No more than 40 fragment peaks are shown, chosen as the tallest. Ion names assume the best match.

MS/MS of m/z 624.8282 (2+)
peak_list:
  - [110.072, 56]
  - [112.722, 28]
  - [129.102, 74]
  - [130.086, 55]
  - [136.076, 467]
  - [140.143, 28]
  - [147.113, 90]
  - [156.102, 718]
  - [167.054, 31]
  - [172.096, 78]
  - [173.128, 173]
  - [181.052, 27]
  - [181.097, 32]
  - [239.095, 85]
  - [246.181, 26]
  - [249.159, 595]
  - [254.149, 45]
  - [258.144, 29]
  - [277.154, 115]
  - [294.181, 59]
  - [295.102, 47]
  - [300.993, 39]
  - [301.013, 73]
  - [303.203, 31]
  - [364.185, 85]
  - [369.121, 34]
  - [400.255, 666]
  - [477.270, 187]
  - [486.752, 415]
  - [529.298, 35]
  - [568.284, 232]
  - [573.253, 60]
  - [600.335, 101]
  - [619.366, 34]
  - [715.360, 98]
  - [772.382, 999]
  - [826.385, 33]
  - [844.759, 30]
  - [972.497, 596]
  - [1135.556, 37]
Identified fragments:
| m/z | ion |
|---|---|
| 147.113 | y1 |
| 246.181 | y2 |
| 303.203 | y3 |
| 400.255 | y4 |
| 529.298 | y5 |
| 600.335 | y6 |
| 715.360 | y7 |
| 772.382 | y8 |
| 972.497 | y9 |
| 486.752 | y9²⁺ |
| 1135.556 | y10 |
| 568.284 | y10²⁺ |
| 277.154 | b2 |
| 477.270 | b3 |
| 129.102 | y1-H2O |
| 130.086 | y1-NH3 |
| 249.159 | a2 |
| 254.149 | int PGV |
| 258.144 | int K[Lactyl]G |
| 364.185 | int YK[Lactyl] |
| 136.076 | Imm-Y |
Peptide call: LYK[Lactyl]GDAEPGVK - 0.90
Modified residues: lactylation on K3; Elemental formula: C56H89N13O19; Matched intensity: 75%; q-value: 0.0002; Order taken from the database: none

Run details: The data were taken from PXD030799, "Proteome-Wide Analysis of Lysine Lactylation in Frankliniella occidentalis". Taxonomy: Frankliniella sp. BIOUG14947-G11. Sample details: material: whole insect; extract: anti-lactyllysine immunoaffinity enrichment. Proteolysis: trypsin. The instrument in this experiment was Q Exactive HF; ions were fragmented by HCD.